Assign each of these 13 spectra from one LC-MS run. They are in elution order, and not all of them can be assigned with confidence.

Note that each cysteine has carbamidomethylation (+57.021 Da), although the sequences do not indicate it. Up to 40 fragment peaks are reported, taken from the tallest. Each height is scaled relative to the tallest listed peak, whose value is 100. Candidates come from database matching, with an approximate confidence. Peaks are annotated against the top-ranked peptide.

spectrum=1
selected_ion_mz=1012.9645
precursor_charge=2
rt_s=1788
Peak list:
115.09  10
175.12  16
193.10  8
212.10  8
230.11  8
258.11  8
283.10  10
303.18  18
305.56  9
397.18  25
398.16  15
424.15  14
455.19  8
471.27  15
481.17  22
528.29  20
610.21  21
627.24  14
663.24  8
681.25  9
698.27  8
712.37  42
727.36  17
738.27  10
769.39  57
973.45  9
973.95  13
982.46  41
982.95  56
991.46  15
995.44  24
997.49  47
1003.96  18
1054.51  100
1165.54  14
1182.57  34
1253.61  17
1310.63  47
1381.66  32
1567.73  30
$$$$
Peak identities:
175.12 y(1)
258.11 internal-GEA
283.10 b(3)-H2O
303.18 y(3)
471.27 y(5)
528.29 y(6)
627.24 b(6)-NH3
698.27 b(7)-NH3
712.37 y(8)
769.39 y(9)
997.49 y(11)
1003.96 p-H2O 2+
1054.51 y(12)
1165.54 y(13)-NH3
1182.57 y(13)
1253.61 y(14)
1310.63 y(15)
1381.66 y(16)
1567.73 y(18)
Peptide matches:
1. QGDR[+0.9840]GEAGAQGPMGPSGPAGAR | 0.99
Mods: citrullination on R4
Monoisotopic mass: 2023.9130 Da
Precursor neutral mass: 2023.914 Da

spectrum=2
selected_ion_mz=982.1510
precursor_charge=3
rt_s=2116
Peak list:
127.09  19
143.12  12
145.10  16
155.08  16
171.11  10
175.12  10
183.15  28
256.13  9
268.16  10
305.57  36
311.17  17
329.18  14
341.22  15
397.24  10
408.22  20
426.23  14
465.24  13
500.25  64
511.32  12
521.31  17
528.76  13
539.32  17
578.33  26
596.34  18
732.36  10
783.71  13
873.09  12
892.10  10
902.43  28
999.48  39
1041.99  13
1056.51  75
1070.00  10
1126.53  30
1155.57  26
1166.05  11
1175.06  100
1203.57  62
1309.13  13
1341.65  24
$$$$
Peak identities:
127.09 internal-GP-CO
143.12 a(2)
155.08 internal-GP
171.11 b(2)
175.12 y(1)
256.13 internal-TGP
268.16 internal-GPI
311.17 b(4)-H2O
329.18 b(4)
408.22 b(5)-H2O
426.23 b(5)
500.25 y(11) 2+
511.32 a(6)
521.31 b(6)-H2O
528.76 y(12) 2+
539.32 b(6)
578.33 b(7)-H2O
596.34 b(7)
732.36 y(8)
902.43 y(10)
999.48 y(11)
1056.51 y(12)
1070.00 y(24) 2+
1126.53 y(25) 2+
1155.57 y(13)
1166.05 y(26)-H2O 2+
1175.06 y(26) 2+
1203.57 y(27) 2+
1341.65 y(15)
Peptide matches:
1. GLTGPIGPP[+15.9949]GP[+15.9949]AGANGEKGEVGPP[+15.9949]GPSGSTGAR | 0.35
Precursor neutral mass: 2943.431 Da

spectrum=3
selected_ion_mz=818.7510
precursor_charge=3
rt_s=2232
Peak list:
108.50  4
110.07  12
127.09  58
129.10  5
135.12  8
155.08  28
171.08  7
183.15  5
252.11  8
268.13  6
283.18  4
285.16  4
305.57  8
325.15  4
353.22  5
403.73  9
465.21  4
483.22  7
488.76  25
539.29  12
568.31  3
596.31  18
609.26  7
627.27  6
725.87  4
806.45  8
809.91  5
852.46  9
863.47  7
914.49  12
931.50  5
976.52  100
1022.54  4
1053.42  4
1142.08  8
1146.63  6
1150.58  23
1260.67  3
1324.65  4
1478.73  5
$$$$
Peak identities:
127.09 a(2)
155.08 b(2)
171.08 internal-P[+15.9949]G
268.13 b(3)
283.18 internal-PGK
285.16 internal-GLN
325.15 b(4)
403.73 y(8) 2+
465.21 b(6)-H2O
483.22 b(6)
488.76 y(10) 2+
539.29 y(5)
568.31 internal-PGKDGL
596.31 y(6)
609.26 b(8)-H2O
627.27 b(8)
806.45 y(8)
863.47 y(9)
914.49 y(19) 2+
976.52 y(10)
1142.08 y(25)-NH3 2+
1146.63 y(12)
1150.58 y(25) 2+
1260.67 y(13)
1478.73 b(17)
Peptide matches:
1. GPP[+15.9949]GSAGSPGKDGLNGLP[+15.9949]GPIGPP[+15.9949]GPR | 0.35
Precursor neutral mass: 2453.231 Da

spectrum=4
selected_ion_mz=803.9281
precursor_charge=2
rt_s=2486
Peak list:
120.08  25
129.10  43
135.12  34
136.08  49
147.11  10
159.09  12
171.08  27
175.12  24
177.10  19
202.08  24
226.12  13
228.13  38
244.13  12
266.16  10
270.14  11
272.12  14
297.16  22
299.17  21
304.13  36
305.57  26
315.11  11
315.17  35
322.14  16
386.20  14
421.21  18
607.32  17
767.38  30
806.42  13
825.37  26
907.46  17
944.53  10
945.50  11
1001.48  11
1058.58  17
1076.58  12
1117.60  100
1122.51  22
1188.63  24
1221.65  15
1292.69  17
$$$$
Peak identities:
129.10 y(1)-H2O
136.08 Imm-Y
147.11 y(1)
202.08 b(2)
272.12 internal-EAA
297.16 b(3)-H2O
315.17 b(3)
386.20 b(4)
945.50 y(9)
1058.58 y(10)
1221.65 y(11)
1292.69 y(12)
Peptide matches:
1. NSIAYLDEAAGNLKK | 0.90
Mods: none
Monoisotopic mass: 1605.8362 Da
Precursor neutral mass: 1605.842 Da

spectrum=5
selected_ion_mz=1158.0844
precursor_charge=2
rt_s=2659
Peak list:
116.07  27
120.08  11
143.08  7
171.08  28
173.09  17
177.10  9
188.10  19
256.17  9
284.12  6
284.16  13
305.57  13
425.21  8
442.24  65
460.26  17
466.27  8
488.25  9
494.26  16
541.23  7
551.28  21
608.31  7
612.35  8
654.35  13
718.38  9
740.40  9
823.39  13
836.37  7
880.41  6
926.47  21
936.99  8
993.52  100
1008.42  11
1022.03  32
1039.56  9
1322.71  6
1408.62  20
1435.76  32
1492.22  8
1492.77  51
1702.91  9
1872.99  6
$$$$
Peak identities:
143.08 internal-GP[+15.9949]-CO
171.08 internal-GP[+15.9949]
284.12 internal-GP[+15.9949]P[+15.9949]
284.16 internal-IGP[+15.9949]
425.21 y(4)-NH3
442.24 y(4)
494.26 internal-P[+15.9949]P[+15.9949]GPI
551.28 internal-P[+15.9949]P[+15.9949]GPIG
612.35 y(6)
718.38 y(14) 2+
740.40 y(7)
823.39 b(9)
880.41 b(10)
926.47 y(9)
936.99 y(19) 2+
993.52 y(20) 2+
1022.03 y(21) 2+
1039.56 y(10)
1322.71 y(13)
1435.76 y(14)
1492.77 y(15)
1702.91 y(17)
1872.99 y(19)
Peptide matches:
1. GSQGP[+15.9949]P[+15.9949]GPIGP[+15.9949]P[+15.9949]GLIGEQGIP[+15.9949]GPR | 0.70
Precursor neutral mass: 2314.154 Da

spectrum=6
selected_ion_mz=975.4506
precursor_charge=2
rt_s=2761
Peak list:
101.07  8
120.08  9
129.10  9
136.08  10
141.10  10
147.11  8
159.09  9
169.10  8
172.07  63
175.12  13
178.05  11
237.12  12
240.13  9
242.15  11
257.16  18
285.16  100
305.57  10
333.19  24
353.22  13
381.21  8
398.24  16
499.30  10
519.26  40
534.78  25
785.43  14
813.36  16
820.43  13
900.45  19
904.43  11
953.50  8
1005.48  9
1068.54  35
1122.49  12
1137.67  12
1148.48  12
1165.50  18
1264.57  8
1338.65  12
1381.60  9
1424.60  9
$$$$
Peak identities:
101.07 Imm-Q
129.10 y(1)-H2O
147.11 y(1)
159.09 Imm-W
172.07 b(2)
242.15 internal-LQ
257.16 a(3)
285.16 b(3)
333.19 y(2)
381.21 b(4)-NH3
398.24 b(4)
519.26 y(4)
904.43 y(8)
1005.48 y(9)
1148.48 y(10)-NH3
1165.50 y(10)
1264.57 y(11)
1424.60 y(12)
Peptide matches:
1. GNLLQCVCTGNGR[+0.9840]GEWK | 0.90
Mods: citrullination on R13
Monoisotopic mass: 1948.8884 Da
Precursor neutral mass: 1948.887 Da

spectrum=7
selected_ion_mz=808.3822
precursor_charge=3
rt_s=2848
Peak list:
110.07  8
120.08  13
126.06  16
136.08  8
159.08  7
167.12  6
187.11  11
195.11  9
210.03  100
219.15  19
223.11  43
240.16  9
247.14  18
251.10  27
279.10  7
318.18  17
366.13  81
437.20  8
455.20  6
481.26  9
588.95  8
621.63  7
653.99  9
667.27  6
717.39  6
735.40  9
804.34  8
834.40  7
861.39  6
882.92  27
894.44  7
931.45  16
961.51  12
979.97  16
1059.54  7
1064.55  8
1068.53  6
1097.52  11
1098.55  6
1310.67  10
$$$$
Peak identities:
110.07 Imm-H
120.08 Imm-F
136.08 Imm-Y
167.12 internal-PP-CO
195.11 internal-PP
223.11 a(2)
240.16 y(2)
251.10 b(2)
279.10 internal-YD
366.13 b(3)
455.20 internal-PPME
481.26 y(8) 2+
667.27 internal-PPMEPD
717.39 y(6)
834.40 y(14) 2+
882.92 y(15) 2+
931.45 y(16) 2+
961.51 y(8)
979.97 y(17) 2+
Peptide matches:
1. SYDVPPPPMEPDHPFYSNISK[+6.0201] | 0.99
Mods: a heavy SILAC label on K21
Monoisotopic mass: 2422.1247 Da
Precursor neutral mass: 2422.125 Da

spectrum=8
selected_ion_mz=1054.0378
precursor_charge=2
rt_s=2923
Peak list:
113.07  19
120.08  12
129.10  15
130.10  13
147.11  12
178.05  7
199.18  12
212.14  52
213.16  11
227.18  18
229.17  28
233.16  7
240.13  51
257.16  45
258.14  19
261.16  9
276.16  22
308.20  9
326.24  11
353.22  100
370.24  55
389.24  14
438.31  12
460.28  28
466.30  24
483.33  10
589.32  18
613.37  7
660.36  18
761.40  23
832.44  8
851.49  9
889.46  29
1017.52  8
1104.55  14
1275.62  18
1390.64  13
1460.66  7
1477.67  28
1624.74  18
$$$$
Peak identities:
120.08 Imm-F
129.10 y(1)-H2O
130.10 a(1)
147.11 y(1)
199.18 internal-LL-CO
213.16 internal-VL
227.18 internal-LL
229.17 a(2)
233.16 internal-LF-CO
240.13 b(2)-NH3
257.16 b(2)
258.14 y(2)-H2O
261.16 internal-LF
276.16 y(2)
326.24 internal-VLL
353.22 b(3)-NH3
370.24 b(3)
389.24 y(3)
460.28 y(4)
466.30 b(4)-NH3
483.33 b(4)
589.32 y(5)
613.37 b(5)-NH3
660.36 y(6)
761.40 y(7)
1017.52 y(10)
1104.55 y(11)
1390.64 y(14)
1460.66 y(15)-NH3
1477.67 y(15)
1624.74 y(16)
Peptide matches:
1. R[+0.9840]VLLFSDGNSQGATAEAIEK | 0.90
Mods: citrullination on R1
Monoisotopic mass: 2106.0593 Da
Precursor neutral mass: 2106.061 Da

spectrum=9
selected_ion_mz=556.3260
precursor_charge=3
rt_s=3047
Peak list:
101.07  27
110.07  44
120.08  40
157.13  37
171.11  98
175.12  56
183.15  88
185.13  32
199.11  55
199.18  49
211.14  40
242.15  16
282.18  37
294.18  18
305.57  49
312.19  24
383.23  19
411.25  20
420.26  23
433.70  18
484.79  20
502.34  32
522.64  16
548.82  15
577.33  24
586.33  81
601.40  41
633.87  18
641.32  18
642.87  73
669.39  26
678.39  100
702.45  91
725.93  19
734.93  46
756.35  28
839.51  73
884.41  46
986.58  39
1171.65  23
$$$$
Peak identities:
101.07 Imm-Q
110.07 Imm-H
120.08 Imm-F
157.13 internal-LA-CO
171.11 a(2)
175.12 y(1)
183.15 internal-PL-CO
185.13 internal-LA
199.11 b(2)
211.14 internal-PL
242.15 internal-ALG
282.18 internal-PLA
294.18 b(3)-H2O
312.19 b(3)
383.23 b(4)
411.25 y(7)-H2O 2+
420.26 y(7) 2+
484.79 y(8)-H2O 2+
502.34 y(4)
522.64 y(14) 3+
548.82 y(9)-H2O 2+
577.33 y(10)-H2O 2+
586.33 y(10) 2+
601.40 y(5)
642.87 y(11) 2+
669.39 y(12)-H2O 2+
678.39 y(12) 2+
702.45 y(6)
725.93 y(13)-H2O 2+
734.93 y(13) 2+
839.51 y(7)
986.58 y(8)
1171.65 y(10)
Peptide matches:
1. TPLALGQFHTVTLLR | 0.99
Mods: none
Monoisotopic mass: 1665.9566 Da
Precursor neutral mass: 1665.956 Da
Peptide ends: one end was not made by the enzyme

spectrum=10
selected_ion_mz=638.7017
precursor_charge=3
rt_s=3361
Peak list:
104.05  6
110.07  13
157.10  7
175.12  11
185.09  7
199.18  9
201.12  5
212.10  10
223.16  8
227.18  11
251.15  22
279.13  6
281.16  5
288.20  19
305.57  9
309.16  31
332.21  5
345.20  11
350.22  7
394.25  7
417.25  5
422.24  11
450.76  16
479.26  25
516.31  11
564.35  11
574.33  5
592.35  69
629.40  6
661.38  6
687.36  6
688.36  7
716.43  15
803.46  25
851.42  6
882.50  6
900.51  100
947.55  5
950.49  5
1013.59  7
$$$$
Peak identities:
104.05 Imm-M
175.12 y(1)
288.20 y(2)
394.25 y(7) 2+
882.50 b(8)-NH3
Peptide matches:
1. VIMATNRIDILDSALLR | 0.60
Precursor neutral mass: 1913.083 Da

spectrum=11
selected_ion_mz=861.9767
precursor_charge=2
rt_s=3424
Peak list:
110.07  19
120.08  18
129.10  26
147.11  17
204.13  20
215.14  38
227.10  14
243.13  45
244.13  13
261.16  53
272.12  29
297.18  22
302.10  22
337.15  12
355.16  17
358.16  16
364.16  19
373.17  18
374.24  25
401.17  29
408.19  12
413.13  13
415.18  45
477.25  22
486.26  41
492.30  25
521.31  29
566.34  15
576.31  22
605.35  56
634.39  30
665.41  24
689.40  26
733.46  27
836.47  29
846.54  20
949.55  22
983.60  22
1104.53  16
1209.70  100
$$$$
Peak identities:
110.07 Imm-H
120.08 Imm-F
129.10 y(1)-H2O
147.11 y(1)
204.13 y(2)
215.14 a(2)
227.10 internal-PQ[+0.9840]
243.13 b(2)
244.13 y(3)-NH3
261.16 y(3)
272.12 internal-DGV
302.10 internal-EDG
358.16 b(3)
364.16 internal-PQ[+0.9840]H
374.24 y(4)
401.17 internal-EDGV
415.18 b(4)
477.25 internal-PQ[+0.9840]HL
492.30 y(9) 2+
521.31 y(5)
576.31 internal-PQ[+0.9840]HLV
605.35 y(11) 2+
634.39 y(6)
689.40 internal-PQ[+0.9840]HLVL
733.46 y(7)
846.54 y(8)
983.60 y(9)
1209.70 y(11)
Peptide matches:
1. IEDGVPQ[+0.9840]HLVLFLGGK | 0.98
Mods: deamidation on Q7
Monoisotopic mass: 1721.9352 Da
Precursor neutral mass: 1721.939 Da

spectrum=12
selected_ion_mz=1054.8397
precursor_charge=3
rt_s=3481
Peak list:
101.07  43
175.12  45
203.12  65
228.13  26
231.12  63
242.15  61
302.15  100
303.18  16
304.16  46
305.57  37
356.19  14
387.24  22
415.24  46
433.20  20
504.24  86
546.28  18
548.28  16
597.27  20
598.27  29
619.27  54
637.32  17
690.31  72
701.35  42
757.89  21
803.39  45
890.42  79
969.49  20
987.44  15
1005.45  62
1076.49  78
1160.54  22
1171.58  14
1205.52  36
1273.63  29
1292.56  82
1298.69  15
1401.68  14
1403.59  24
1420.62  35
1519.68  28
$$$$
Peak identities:
101.07 Imm-Q
175.12 y(1)
203.12 a(2)
228.13 internal-QV
231.12 b(2)
242.15 internal-LQ
302.15 b(3)
304.16 y(2)
356.19 internal-QVQ
387.24 a(4)
415.24 b(4)
433.20 y(3)
504.24 y(4)
546.28 b(5)
619.27 y(5)
637.32 b(11) 2+
690.31 y(6)
701.35 b(12) 2+
757.89 b(13) 2+
890.42 y(8)
987.44 y(9)-H2O
1005.45 y(9)
1076.49 y(10)
1160.54 b(10)
1205.52 y(11)
1273.63 b(11)
1292.56 y(12)
1401.68 b(12)
1403.59 y(13)-NH3
1420.62 y(13)
1519.68 y(14)
Peptide matches:
1. MVALMQEKNDLQLQVQSEADSLADAEER picked at isotope +1 | 0.85
Mods: none
Monoisotopic mass: 3160.5016 Da
Precursor neutral mass: 3161.497 Da (M+1 peak)

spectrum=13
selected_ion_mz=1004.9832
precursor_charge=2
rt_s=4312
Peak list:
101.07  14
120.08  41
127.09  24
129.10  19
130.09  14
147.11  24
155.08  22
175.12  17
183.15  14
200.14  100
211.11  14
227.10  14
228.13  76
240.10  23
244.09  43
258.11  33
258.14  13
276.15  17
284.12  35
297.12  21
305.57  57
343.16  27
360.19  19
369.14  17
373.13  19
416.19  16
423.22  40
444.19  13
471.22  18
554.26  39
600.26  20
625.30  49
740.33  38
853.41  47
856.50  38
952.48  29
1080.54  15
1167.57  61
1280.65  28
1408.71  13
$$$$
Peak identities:
101.07 Imm-Q
120.08 Imm-F
129.10 y(1)-H2O
130.09 y(1)-NH3
147.11 y(1)
200.14 a(2)
211.11 b(2)-NH3
228.13 b(2)
240.10 internal-QE-H2O
244.09 internal-DQ
258.11 internal-QE
258.14 y(2)-H2O
276.15 y(2)
343.16 b(3)
373.13 internal-DQE
423.22 y(3)
471.22 b(4)
554.26 y(4)
600.26 b(5)
625.30 y(5)
740.33 y(6)
853.41 y(7)
952.48 y(8)
1080.54 y(9)
1167.57 y(10)
1280.65 y(11)
1408.71 y(12)
Peptide matches:
1. NLDQEQLSQVLDAMFEK picked at isotope +1 | 0.80
2. NLDQEQ[+0.9840]LSQVLDAMFEK | 0.10
Precursor neutral mass: 2007.952 Da (M+1 peak)

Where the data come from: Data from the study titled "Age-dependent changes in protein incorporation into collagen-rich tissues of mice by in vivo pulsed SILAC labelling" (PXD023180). The sample under study is from Mus musculus. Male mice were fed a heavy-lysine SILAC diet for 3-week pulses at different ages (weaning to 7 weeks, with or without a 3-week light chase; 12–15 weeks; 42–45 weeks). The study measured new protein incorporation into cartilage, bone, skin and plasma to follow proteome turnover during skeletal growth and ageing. Recorded for this sample: treatment: pulsed SILAC heavy lysine diet. The proteins were cleaved with trypsin. Method used for fragmentation: HCD.